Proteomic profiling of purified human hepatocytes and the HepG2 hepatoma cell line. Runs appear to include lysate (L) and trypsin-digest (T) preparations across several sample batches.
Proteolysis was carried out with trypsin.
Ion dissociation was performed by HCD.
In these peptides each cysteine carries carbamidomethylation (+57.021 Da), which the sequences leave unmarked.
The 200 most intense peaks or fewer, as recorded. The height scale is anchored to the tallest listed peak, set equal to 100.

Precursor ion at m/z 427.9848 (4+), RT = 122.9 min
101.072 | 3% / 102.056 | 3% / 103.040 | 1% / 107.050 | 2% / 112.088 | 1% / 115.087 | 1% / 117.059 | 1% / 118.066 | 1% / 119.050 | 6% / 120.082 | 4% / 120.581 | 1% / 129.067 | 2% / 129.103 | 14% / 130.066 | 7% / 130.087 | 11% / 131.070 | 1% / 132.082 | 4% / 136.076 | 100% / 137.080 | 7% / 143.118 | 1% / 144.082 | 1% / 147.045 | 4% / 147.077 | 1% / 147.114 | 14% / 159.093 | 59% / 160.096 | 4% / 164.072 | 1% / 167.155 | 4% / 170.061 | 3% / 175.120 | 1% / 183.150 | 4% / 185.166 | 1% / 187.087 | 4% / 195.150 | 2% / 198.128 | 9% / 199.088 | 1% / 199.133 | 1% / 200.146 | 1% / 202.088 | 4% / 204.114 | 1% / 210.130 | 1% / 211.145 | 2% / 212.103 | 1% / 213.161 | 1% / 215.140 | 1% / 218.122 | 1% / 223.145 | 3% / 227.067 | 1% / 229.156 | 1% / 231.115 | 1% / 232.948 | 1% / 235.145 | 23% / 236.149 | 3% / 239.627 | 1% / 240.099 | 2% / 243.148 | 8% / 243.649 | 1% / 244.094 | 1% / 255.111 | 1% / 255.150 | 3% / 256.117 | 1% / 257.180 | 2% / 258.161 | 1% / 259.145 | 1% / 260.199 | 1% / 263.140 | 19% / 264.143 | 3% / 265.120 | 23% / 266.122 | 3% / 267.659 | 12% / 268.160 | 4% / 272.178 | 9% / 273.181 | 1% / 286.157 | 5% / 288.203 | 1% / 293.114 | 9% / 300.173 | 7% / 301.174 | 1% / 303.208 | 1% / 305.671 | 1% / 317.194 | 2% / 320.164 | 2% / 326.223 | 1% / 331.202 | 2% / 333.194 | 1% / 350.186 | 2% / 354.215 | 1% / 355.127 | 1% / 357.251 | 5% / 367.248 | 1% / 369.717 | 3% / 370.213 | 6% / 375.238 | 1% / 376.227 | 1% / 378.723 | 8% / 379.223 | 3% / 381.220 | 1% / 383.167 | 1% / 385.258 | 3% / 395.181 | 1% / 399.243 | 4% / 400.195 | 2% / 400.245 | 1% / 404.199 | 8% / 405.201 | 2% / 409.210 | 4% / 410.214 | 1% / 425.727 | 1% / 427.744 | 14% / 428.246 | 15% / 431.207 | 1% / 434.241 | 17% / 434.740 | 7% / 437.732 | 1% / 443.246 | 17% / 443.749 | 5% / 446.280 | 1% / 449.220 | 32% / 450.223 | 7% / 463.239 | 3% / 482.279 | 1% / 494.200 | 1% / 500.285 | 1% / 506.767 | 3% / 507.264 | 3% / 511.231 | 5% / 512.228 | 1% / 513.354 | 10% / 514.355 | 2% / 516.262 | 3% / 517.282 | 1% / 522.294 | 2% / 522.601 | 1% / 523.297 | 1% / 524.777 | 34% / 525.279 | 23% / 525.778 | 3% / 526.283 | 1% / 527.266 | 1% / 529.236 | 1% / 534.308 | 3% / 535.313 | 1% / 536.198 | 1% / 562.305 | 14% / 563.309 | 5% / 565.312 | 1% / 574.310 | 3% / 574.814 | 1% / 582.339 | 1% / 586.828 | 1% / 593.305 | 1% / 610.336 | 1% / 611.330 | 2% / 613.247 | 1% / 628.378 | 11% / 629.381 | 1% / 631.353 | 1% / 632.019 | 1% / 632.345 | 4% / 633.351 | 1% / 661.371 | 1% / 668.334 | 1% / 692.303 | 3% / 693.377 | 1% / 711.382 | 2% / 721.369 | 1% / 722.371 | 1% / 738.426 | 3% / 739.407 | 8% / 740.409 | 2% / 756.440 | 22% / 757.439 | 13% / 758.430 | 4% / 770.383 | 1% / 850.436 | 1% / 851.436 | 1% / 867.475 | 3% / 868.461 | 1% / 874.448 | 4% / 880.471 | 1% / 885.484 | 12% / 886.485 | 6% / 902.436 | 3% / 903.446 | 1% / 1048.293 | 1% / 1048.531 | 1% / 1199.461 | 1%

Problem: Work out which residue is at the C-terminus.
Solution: K = lysine.

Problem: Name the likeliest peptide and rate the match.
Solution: YVWLVYEQDRPLK (very high, 99%)

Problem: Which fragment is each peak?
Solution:
ion	m/z
imm(Q)	101.072
imm(E)	102.056
imm(R-NH3)	112.088
y1-H2O	129.103
y1-NH3	130.087
imm(Y)	136.076
imm(Y)+i	137.080
y1	147.114
imm(W)	159.093
imm(W)+i	160.096
int. PL-CO	183.150
int. LV-CO	185.166
y5^3	210.130
int. PL	211.145
int. LV	213.161
a2	235.145
a2+i	236.149
int. QD	244.094
y4^2	257.180
int. VW-CO	258.161
y2	260.199
b2	263.140
b2+i	264.143
int. YE-CO	265.120
int. YE-CO+i	266.122
int. WL-CO	272.178
int. WL-CO+i	273.181
int. VW	286.157
int. YE	293.114
int. WL	300.173
int. WL+i	301.174
y8^3	350.186
y3	357.251
int. RPL	367.248
y6-H2O^2	369.717
y6-NH3^2	370.213
int. LVY	376.227
y6^2	378.723
y6^2+i	379.223
int. VWL	399.243
int. QDR	400.195
int. VWL+i	400.245
b3-H2O	431.207
y7-H2O^2	434.241
y7-H2O^2+i	434.740
y7^2	443.246
y7^2+i	443.749
b3	449.220
b3+i	450.223
y4	513.354
y4+i	514.355
y8-NH3^2	516.262
y8^2	524.777
y8^2+i	525.279
y8^2+2i	525.778
y8^2+3i	526.283
int. EQDR	529.236
a4	534.308
a4+i	535.313
int. YEQD	536.198
b4	562.305
b4+i	563.309
y9^2	574.310
y9^2+i	574.814
y5	628.378
y5+i	629.381
b5	661.371
y6-H2O	738.426
y6-NH3	739.407
y6-NH3+i	740.409
y6	756.440
y6+i	757.439
y7-H2O	867.475
y7-NH3	868.461
y7	885.484
y7+i	886.485

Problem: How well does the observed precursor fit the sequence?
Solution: Taking 427.9819 as the calculated m/z, the error equals +6.8 ppm.

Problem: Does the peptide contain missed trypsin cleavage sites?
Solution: Missed cleavages: none.

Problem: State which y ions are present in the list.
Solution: y1, y2, y3, y4, y5, y6, y7, y8 and y9.